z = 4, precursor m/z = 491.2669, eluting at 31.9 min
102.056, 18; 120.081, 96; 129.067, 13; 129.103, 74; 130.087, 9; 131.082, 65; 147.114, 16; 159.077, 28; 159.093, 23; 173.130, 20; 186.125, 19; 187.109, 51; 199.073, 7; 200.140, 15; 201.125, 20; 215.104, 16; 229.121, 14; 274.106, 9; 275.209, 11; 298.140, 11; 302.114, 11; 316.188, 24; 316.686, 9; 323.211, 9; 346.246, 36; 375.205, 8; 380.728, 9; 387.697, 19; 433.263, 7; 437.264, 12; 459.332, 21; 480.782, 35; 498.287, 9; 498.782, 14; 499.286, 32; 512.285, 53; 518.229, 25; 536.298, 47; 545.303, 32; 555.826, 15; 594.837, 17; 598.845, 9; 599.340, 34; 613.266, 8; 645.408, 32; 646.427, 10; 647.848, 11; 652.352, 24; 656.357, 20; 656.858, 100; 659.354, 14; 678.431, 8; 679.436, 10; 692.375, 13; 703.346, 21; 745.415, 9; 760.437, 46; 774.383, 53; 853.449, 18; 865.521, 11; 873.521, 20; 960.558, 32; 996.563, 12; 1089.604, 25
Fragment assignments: 147.11 y1 +K, 275.21 y2 +K, 346.25 y3 +A, 459.33 y4 +I, 645.41 y5 +W, 323.21 y5^2, 760.44 y6 +D, 380.73 y6^2, 873.52 y7 +L, 437.26 y7^2, 960.56 y8 +S, 480.78 y8^2, 1089.60 y9 +E, 545.30 y9^2, 594.84 y10^2 +V, 652.35 y11^2 +D, 853.45 y15^2, 129.07 b2 +AG, 512.29 b6, 659.35 b7 +F, 774.38 b8 +D, 387.70 b8^2, 129.10 y1-H2O, 130.09 y1-NH3, 536.30 y9-H2O^2, 131.08 internal TG-CO, 159.08 internal TG, 173.13 internal SL-CO, 186.13 internal GK, 187.11 internal DV-CO, 200.14 internal AK, 201.13 internal SL, 215.10 internal DV, 229.12 internal VE, 302.11 internal DW, 518.23 internal PTGFD, 102.06 Imm-E, 120.08 Imm-F, 159.09 Imm-W
Top candidate: AGKPTGFDVESLDWIAKK (prob. 0.99)
Formula: C90H140N22O27
Precursor mass error: +6.4 ppm
Cleavages seen: 14 of 17
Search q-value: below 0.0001
Precursor neutral mass: 1961.038 Da
Order taken from the database: A1-G2, P4-G6

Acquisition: Sample details: material: cells; genotype: wild type; treatment: electron donor: methanol; dose: 20 mM; medium: sulfate basal medium with cobalt and vitamin B12; time: mid-exponential phase. Proteins were subjected to digestion with trypsin. Measured on Orbitrap Exploris 480 (HCD).